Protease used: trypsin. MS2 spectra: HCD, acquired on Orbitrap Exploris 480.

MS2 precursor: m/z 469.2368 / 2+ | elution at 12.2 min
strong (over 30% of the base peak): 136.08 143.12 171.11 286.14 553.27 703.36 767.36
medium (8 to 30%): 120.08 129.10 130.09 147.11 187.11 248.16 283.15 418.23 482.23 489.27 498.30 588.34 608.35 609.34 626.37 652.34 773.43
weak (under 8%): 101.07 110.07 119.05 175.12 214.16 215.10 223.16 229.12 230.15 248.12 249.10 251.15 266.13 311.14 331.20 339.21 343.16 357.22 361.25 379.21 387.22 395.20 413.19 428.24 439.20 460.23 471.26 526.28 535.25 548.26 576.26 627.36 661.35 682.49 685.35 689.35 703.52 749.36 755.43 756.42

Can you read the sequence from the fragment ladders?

In neutral form, the 2+ precursor at m/z 469.2368 has a mass of 936.459 Da.

y series, reading in from the C-terminus, initial value water plus a proton (19.018):
y1 147.11: +128.09 = K
y2 248.16: +101.05 = T
y3 395.20: +147.04 = M(+15.99)
y4 482.23: +87.03 = S
y5 553.27: +71.04 = A
y6 652.34: +99.07 = V
y7 767.36: +115.02 = D
Mass difference, last y ion to MH+: 170.11 = a gap, perhaps A + V, or G + L/I

b series | from N-terminus | start H+ (1.007):
b2 171.11: +170.10 = a gap, perhaps A + V, or G + L/I
b3 286.14: +115.03 = D

So far the sequence reads [170.10]DVASM[Oxidation]TK, with masses in place of the unread parts.

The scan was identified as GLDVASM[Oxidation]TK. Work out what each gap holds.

GL accounts for the 170.10 gap (calc. 170.106).
Its calculated mass is 936.459 Da, and the precursor gives 936.459.

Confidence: near certain, 99%
Matched peaks: y1 = 147.11, y2 = 248.16, y3 = 395.20, y4 = 482.23, y5 = 553.27, y6 = 652.34, y7 = 767.36, b2 = 171.11, b3 = 286.14, y1-H2O = 129.10, y1-NH3 = 130.09, y2-H2O = 230.15, y3-CH4SO = 331.20, y4-CH4SO = 418.23, y5-CH4SO = 489.27, y5-H2O = 535.25, y6-CH4SO = 588.34, y7-CH4SO = 703.36, y7-H2O = 749.36, a2 = 143.12, p-H2O++ = 460.23, int DV-CO = 187.11, int DV = 215.10, int LD = 229.12